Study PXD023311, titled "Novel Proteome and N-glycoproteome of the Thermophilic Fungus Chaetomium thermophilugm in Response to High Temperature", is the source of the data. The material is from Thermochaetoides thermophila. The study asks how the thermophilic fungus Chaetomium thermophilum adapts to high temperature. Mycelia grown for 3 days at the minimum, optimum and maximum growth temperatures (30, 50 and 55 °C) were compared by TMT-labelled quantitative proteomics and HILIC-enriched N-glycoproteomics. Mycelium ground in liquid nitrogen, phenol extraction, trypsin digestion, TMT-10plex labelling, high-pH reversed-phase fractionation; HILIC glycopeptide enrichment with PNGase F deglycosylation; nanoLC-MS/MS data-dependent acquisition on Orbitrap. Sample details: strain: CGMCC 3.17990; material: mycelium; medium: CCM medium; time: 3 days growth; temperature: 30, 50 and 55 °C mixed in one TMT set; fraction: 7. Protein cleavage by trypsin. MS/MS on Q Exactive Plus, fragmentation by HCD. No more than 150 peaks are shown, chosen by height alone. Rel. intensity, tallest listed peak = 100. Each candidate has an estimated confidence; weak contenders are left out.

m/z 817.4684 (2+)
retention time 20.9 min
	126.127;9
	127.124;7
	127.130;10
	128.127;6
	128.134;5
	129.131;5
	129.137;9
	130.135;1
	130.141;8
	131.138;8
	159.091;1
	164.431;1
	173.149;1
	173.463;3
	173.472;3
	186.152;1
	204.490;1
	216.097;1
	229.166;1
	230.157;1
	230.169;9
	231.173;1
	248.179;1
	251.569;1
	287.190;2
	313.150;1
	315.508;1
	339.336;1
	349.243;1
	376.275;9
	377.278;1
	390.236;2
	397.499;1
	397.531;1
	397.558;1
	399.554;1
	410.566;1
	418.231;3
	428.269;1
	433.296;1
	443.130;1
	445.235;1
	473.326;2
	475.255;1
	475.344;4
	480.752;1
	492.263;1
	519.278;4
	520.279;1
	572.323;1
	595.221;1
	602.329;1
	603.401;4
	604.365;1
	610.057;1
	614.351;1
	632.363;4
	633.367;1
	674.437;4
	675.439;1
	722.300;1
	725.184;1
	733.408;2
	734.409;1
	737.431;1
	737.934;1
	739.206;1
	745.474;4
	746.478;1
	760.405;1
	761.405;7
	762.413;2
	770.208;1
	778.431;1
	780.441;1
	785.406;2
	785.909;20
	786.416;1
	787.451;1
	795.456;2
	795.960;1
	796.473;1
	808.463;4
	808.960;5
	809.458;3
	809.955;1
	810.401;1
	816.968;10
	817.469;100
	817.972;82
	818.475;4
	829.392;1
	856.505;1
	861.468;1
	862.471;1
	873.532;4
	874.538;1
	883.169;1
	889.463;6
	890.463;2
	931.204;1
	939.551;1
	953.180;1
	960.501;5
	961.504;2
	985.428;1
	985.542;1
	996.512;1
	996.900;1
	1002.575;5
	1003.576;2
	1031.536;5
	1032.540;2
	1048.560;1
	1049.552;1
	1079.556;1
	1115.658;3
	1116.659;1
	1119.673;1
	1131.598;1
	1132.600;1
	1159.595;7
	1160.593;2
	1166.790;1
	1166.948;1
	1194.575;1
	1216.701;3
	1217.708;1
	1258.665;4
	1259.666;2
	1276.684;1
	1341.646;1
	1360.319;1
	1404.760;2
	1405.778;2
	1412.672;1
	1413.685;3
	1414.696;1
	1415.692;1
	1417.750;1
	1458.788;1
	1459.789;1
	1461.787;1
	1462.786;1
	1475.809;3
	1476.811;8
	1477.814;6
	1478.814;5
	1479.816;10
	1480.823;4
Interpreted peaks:
reporter ion 126.127
reporter ion 127.124
reporter ion 127.130
reporter ion 128.127
reporter ion 128.134
reporter ion 129.131
reporter ion 129.137
reporter ion 130.135
reporter ion 130.141
reporter ion 131.138
intact tag 230.169
intact tag 13C 231.173
b1 287.190
y1 376.275
y1 13C 377.278
a2 390.236
b2 418.231
y2 475.344
b3 519.278
b3 13C 520.279
y3 603.401
a4 604.365
b4-H2O 614.351
b4 632.363
b4 13C 633.367
y4 674.437
y4 13C 675.439
a5 733.408
a5 13C 734.409
y5 745.474
y5 13C 746.478
b5 761.405
b5 13C 762.413
prec-H2O++ 808.463
prec-NH3++ 808.960
prec-NH3++ 13C 809.458
prec-NH3++ 13C2 809.955
prec++ 817.469
prec++ 13C 817.972
prec++ 13C2 818.475
y6-NH3 856.505
a6 861.468
a6 13C 862.471
y6 873.532
y6 13C 874.538
b6 889.463
b6 13C 890.463
b7 960.501
b7 13C 961.504
y7-NH3 985.542
y7 1002.575
y7 13C 1003.576
b8 1031.536
b8 13C 1032.540
y8 1115.658
y8 13C 1116.659
a9 1131.598
a9 13C 1132.600
b9 1159.595
b9 13C 1160.593
y9 1216.701
y9 13C 1217.708
b10 1258.665
b10 13C 1259.666
Peptide candidates:
#1 (tmt)-GMTLEQAAQVK(tmt) - 0.99
Mods: a TMT 6/10/11-plex tag on the N-terminus and a TMT 6/10/11-plex tag on K11
Mass error: -3.2 ppm
Intensity explained: 75%
Source protein: Iron-sulfur cluster assembly protein (CTHT_0047420, G0S9W5)
Taxon: Chaetomium thermophilum
Measured neutral mass: 1632.922 Da